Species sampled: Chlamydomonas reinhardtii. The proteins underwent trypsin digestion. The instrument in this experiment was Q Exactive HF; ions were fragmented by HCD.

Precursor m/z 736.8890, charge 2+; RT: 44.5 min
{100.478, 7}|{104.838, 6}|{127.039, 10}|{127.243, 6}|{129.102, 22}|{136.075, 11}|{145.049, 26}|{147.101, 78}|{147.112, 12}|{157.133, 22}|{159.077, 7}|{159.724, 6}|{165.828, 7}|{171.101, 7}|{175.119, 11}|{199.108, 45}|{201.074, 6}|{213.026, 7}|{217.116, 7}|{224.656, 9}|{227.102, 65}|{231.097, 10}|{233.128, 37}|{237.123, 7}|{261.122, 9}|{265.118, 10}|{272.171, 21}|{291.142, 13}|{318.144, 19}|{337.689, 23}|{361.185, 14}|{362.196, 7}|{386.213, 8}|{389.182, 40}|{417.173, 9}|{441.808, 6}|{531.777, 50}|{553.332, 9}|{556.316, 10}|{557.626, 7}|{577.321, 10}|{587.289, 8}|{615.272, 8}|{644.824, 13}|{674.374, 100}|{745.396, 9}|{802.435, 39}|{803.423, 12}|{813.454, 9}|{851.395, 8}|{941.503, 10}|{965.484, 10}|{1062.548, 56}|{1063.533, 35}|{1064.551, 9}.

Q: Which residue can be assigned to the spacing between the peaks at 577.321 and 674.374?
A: Observed difference: 97.053. Matching residue: proline (P). Residue mass: 97.053.

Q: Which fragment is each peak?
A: 175.12 -> y(1), 272.17 -> y(2), 577.32 -> y(5), 674.37 -> y(6), 802.44 -> y(8), 1062.55 -> y(10), 531.78 -> y(10) 2+, 644.82 -> y(12) 2+, 587.29 -> y(11)-H2O 2+, 157.13 -> a(2), 318.14 -> internal-PYG, 389.18 -> internal-PYGA, 615.27 -> internal-PEPYGA, 136.08 -> immonium Y

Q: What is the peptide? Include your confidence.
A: AIPEPYGAPPAHPR, 99%

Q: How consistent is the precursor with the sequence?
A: From the calculated m/z, 736.8859, an error of +4.2 ppm follows.

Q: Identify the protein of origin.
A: Uncharacterized protein (CHLRE_12g511750v5, A8IKV8), residues 130 to 143.

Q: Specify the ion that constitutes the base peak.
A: Identity of m/z 674.374: y(6) - the last 6 residues (PPAHPR), charge 1+.